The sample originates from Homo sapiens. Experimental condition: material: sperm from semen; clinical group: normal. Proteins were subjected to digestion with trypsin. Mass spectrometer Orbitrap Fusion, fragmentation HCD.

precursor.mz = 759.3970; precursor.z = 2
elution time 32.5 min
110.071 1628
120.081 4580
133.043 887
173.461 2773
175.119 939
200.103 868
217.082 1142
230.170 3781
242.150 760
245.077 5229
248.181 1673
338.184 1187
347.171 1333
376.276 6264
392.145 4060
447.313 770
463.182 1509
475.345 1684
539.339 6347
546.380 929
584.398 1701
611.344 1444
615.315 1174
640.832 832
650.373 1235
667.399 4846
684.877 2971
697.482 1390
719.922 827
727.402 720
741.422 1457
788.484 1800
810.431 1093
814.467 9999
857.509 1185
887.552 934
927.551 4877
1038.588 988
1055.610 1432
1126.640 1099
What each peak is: 376.276 = y1 +K(tmt) | 539.339 = y2 +Y | 667.399 = y3 +Q | 814.467 = y4 +F | 927.551 = y5 +L | 1055.610 = y6 +Q | 1126.640 = y7 +A | 245.077 = b2 +DE | 392.145 = b3 +F | 463.182 = b4 +A | 650.373 = y3-NH3 | 1038.588 = y6-NH3 | 217.082 = a2 | 200.103 = internal AQ | 242.150 = internal QL | 347.171 = internal FAQ | 120.081 = immonium F | 230.170 = intact tag
Candidate sequences:
* DEFAQLFQYK(tmt)	confident
Mods: a TMT 6/10/11-plex tag on K10; Chemical formula: C69[13C]4H105N14[15N]O20; Calculated monoisotopic mass: 1516.7765 Da; Backbone bonds with an ion: 8 of 9; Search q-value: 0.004; Organism: Homo sapiens; Residues the ladder does not order: D1-E2